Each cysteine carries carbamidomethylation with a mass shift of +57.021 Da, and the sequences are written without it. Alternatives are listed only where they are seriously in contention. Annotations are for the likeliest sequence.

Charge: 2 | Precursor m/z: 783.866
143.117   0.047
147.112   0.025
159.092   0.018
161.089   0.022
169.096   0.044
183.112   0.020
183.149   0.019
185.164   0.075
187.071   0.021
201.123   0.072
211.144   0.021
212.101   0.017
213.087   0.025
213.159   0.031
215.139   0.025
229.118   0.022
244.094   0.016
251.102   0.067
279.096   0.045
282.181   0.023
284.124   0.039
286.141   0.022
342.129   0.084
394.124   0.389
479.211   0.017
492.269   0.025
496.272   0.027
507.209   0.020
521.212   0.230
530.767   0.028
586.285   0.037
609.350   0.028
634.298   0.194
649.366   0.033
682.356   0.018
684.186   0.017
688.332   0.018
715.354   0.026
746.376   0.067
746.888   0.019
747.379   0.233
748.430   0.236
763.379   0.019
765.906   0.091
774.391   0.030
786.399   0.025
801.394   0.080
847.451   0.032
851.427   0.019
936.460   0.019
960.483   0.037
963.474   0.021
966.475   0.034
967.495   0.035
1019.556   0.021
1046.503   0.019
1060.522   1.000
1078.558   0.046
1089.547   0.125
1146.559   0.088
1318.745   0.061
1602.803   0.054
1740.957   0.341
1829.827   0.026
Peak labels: y8 at 963.474, y9 at 1060.522, y9++ at 530.767, b2 at 279.096, b3 at 394.124, b4 at 507.209, y6-NH3 at 746.376, a2 at 251.102, a4 at 479.211, internal-IPA at 282.181, imm. W at 159.092
Sequence: N[Deamidated]YDIPAEMTGLWR 0.55

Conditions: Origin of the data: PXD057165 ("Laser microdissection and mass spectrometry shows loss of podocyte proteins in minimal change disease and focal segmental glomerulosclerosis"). Source species: Homo sapiens. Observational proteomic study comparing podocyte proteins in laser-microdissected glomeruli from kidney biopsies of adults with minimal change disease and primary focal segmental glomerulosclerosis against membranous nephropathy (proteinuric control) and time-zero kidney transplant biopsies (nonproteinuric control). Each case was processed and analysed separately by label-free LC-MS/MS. Sample details: material: kidney glomeruli (laser-microdissected, FFPE biopsy); clinical group: control (time zero kidney transplant). The protease here was trypsin. Analysis was carried out on Q Exactive.